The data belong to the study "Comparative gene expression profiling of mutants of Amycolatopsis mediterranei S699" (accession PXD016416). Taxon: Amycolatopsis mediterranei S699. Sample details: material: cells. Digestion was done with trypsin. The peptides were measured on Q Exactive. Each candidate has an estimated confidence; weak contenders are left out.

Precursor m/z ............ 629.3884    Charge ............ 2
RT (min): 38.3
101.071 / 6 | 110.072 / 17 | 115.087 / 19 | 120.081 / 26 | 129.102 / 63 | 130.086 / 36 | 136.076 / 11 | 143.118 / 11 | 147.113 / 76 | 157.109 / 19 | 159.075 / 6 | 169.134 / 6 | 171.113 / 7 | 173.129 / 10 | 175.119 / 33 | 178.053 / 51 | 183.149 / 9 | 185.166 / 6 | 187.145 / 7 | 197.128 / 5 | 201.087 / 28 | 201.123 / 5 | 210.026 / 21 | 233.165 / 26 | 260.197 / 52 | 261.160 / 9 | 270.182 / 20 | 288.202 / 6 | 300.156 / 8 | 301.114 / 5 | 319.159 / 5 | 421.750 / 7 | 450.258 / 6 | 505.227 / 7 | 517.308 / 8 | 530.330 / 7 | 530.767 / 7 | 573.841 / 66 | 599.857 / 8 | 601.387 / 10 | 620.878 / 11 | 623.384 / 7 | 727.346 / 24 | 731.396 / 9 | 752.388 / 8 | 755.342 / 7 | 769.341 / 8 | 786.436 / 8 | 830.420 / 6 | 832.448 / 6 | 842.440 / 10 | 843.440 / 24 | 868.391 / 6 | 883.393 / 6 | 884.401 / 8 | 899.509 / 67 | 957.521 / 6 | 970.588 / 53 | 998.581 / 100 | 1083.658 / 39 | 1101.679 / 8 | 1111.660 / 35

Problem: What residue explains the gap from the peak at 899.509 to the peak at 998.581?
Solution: Subtraction gives 99.072, which matches the residue mass of valine (V) (99.068).

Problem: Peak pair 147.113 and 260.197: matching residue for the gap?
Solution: With a residue mass of 113.084, leucine or isoleucine (L/I) matches the gap of 113.084.

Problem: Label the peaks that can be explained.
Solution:
147.113 → y1 +K
260.197 → y2 +I
530.330 → y6
421.750 → b8++
899.509 → b9 +G
450.258 → b9++
998.581 → b10 +V
1111.660 → b11 +I
129.102 → y1-H2O
130.086 → y1-NH3
970.588 → a10
620.878 → precursor-NH3++
270.182 → internal GVI
136.076 → Imm-Y

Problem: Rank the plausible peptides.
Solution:
#1 RPVLYVGGGVIK	almost certain

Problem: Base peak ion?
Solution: The annotation at m/z 998.581 is b10, which stands for the first 10 residues (RPVLYVGGGV), charge 1+.

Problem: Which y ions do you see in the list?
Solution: y1, y2 and y6.

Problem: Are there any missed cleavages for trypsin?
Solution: Missed sites: 0.

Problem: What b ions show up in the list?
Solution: b8, b9, b10 and b11.